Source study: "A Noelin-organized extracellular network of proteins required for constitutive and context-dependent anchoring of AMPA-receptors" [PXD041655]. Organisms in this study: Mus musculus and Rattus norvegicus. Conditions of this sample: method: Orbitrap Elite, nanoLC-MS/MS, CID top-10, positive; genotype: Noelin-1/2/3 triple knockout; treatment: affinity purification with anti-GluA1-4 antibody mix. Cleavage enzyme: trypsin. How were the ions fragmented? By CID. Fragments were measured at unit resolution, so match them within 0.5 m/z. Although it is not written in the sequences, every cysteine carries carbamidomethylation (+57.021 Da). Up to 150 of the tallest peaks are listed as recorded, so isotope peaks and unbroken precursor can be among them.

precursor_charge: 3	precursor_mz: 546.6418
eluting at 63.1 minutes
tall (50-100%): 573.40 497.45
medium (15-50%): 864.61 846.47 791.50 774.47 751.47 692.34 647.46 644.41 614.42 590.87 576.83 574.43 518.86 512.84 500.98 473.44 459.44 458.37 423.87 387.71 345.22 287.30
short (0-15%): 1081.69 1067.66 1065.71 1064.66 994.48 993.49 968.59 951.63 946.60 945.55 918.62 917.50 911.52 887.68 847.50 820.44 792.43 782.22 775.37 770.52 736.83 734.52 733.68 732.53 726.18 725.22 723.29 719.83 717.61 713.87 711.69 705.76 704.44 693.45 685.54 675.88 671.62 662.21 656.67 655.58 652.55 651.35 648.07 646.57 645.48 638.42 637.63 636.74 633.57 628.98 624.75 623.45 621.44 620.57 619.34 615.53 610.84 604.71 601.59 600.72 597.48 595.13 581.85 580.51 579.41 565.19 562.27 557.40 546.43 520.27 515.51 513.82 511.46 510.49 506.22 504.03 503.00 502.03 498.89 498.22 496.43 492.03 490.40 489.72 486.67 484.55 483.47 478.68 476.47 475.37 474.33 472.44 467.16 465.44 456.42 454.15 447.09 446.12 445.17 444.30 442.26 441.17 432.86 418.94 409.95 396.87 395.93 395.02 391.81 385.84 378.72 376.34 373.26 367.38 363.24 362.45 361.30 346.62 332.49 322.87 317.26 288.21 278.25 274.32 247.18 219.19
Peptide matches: {"IGIHSGSVLCGVLGLR": "confident, 99%"}
Mods: only the fixed ones
Chemical formula: C71H124N22O20S
Calculated mass: 1636.9083 Da
Cleavages seen: 6 of 15
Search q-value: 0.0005
Residues the ladder does not order: I1-V8, G14-R16
Peak labels: 345.22: y3, 387.71: y7(2+), 423.87: b9-H2O(2+), 444.30: y8(2+), 458.37: y4, 512.84: b10(2+), 557.40: y5, 590.87: b12(2+), 614.42: y6, 615.53: y6 isotope, 647.46: b13(2+), 751.47: b8, 774.47: y7, 775.37: y7 isotope, 864.61: b9, 1081.69: b11